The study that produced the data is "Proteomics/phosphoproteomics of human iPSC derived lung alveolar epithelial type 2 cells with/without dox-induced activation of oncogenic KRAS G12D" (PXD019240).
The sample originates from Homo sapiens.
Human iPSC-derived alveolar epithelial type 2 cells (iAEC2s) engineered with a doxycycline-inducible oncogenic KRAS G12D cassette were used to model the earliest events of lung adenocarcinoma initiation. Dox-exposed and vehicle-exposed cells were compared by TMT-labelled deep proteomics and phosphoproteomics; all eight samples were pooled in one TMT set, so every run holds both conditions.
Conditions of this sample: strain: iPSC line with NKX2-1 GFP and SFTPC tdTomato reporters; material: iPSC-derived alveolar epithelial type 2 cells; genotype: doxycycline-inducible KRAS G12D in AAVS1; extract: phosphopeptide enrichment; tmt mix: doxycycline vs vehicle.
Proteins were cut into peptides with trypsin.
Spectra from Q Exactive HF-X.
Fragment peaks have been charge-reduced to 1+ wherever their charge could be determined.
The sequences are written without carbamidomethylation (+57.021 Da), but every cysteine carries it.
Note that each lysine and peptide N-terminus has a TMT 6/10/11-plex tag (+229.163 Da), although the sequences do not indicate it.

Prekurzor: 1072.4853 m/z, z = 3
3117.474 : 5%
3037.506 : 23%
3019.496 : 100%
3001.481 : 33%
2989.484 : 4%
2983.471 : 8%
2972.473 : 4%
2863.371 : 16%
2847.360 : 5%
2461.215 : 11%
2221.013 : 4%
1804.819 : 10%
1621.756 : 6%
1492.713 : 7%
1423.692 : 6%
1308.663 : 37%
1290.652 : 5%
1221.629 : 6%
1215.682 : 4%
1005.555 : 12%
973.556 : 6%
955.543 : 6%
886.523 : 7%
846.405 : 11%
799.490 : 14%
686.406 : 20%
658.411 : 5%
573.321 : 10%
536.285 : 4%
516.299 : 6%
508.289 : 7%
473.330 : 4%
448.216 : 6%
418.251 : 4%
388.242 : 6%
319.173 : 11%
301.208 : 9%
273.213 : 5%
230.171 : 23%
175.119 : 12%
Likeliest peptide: ASQGLLSSIENS(ph)ES(ph)DSSEAKEEGSR
P(correct): 0.98
Modifications: phosphorylation on S12 and phosphorylation on S14; Precursor error: +0.6 ppm; Explained intensity: 47%; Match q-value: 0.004; Source protein: Telomere-associated protein RIF1 (RIF1, Q5UIP0); Location: 1541-1565; Precursor neutral mass: 3214.434 Da; Order not fixed by the main ion series: I9-E10, N11-S14, S17-E18, A19-E21, G23-S24
Assigned peaks:
m/z 175.119: y1
m/z 319.173: y3
m/z 448.216: y4
m/z 1005.555: y7
m/z 1221.629: y9
m/z 1308.663: y10
m/z 1423.692: y11
m/z 301.208: b1
m/z 388.242: b2
m/z 516.299: b3
m/z 573.321: b4
m/z 686.406: b5
m/z 799.490: b6
m/z 886.523: b7
m/z 973.556: b8
m/z 1215.682: b10
m/z 1290.652: y10-H2O
m/z 1492.713: y12-H3PO4
m/z 1621.756: y13-H3PO4
m/z 955.543: b8-H2O
m/z 273.213: a1
m/z 658.411: a5
m/z 230.171: intact tag